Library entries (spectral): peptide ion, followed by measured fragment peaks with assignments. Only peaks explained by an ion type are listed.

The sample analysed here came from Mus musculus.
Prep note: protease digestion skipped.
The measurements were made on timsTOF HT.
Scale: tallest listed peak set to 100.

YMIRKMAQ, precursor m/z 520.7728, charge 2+
401.233 33 internal MIR
512.260 100 precursor-NH3^2+
633.343 21 y5
692.381 20 b5
746.437 45 y6
795.432 48 a6
806.399 28 b6-NH3
823.420 47 b6
866.467 37 a7
877.472 51 y7
894.474 81 b7
ID confidence: very strong

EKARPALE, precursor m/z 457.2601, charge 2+
318.188 7 b6-H2O^2+
374.726 6 b7-H2O^2+
383.733 6 b7^2+
429.234 11 y4
448.256 37 precursor-H2O^2+
467.278 16 b4-H2O
485.283 12 b4
585.338 18 y5
635.364 48 b6-H2O
653.373 20 b6
656.378 100 y6
738.462 14 a7
748.447 39 b7-H2O
766.451 11 b7
784.474 7 y7
ID confidence: very strong